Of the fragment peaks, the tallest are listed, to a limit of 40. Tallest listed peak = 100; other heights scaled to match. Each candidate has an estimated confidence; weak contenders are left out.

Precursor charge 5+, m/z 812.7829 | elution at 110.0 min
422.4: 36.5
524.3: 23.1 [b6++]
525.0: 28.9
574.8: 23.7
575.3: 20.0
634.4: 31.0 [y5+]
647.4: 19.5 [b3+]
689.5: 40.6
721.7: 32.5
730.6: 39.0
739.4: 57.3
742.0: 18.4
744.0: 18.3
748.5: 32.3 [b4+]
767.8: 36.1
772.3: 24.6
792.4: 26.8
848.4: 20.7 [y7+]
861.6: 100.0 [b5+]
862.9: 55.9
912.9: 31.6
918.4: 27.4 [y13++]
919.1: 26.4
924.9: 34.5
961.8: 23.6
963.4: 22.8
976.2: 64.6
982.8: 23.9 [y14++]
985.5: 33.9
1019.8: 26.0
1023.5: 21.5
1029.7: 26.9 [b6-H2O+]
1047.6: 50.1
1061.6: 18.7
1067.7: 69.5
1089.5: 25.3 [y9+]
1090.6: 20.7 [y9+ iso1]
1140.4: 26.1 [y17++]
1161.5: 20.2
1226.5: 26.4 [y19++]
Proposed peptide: (tmtpro)-DNLTLWTSDMQGDGEEQNK(tmtpro)EALQDVEDENQ (prob. 90%)
Chemical formula: C156[13C]14H265N41[15N]4O67S
Calculated monoisotopic mass: 4058.8784 Da
Precursor mass error: -0.1 ppm
Bonds covered: 11 of 29
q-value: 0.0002
Protein: 14-3-3 protein epsilon (Ywhae, P62259)
Location: 226-255
Species: Mus musculus
Stretches of unproven order: D1-L3, T7-Q11, G12-D13, G14-E16, N18-A21, L22-Q23, D24-V25, E26-Q30

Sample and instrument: organism=Mus musculus. Experimental condition: material: retina; mixed conditions: nine mouse strains at 4, 12 and 18 months, both sexes, plus pooled carrier channel. Protease used: trypsin. Fragmentation was carried out by CID, with Orbitrap Eclipse as the instrument. MS2 resolution: low (0.5 m/z tolerance).